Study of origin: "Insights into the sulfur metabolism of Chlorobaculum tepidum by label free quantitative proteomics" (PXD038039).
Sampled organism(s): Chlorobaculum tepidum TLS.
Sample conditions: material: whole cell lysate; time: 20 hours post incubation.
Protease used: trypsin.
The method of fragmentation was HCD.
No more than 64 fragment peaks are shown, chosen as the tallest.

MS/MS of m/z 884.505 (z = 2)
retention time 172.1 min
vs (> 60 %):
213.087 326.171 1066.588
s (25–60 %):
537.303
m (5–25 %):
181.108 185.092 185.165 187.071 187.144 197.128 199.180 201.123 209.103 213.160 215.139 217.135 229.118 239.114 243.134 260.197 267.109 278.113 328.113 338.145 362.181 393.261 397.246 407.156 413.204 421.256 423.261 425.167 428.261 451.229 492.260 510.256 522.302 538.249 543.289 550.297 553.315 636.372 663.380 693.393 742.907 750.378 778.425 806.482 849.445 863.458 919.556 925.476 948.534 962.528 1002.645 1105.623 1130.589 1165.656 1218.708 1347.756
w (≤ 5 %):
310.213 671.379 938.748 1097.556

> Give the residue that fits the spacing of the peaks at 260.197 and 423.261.
The gap comes to 163.064. The residue that fits is tyrosine (Y), residue mass 163.063.

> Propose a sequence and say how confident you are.
VIAHELGELLGVGGYLK (very strong)

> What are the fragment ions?
a2 185.17; b2 213.16; y2 260.20; int. GGY 278.11; int. AHE 338.15; a4 393.26; b4 421.26; y3 423.26; int. IAHE 451.23; a5 522.30; y5 537.30; b5 550.30; y11^2 553.32; y6 636.37; b6 663.38; y7 693.39; y14^2 742.91; y15^2 778.43; y8 806.48; b8 849.45; y9 919.56; b9 962.53; y11 1105.62; y12 1218.71; y13 1347.76

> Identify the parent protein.
tRNA pseudouridine synthase B (truB, Q8KFS9), residues 190 to 206.

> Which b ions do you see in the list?
b2, b4, b5, b6, b8 and b9.

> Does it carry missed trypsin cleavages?
No, none.

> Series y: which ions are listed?
y2, y3, y5, y6, y7, y8, y9, y11, y12, y13, y14 and y15.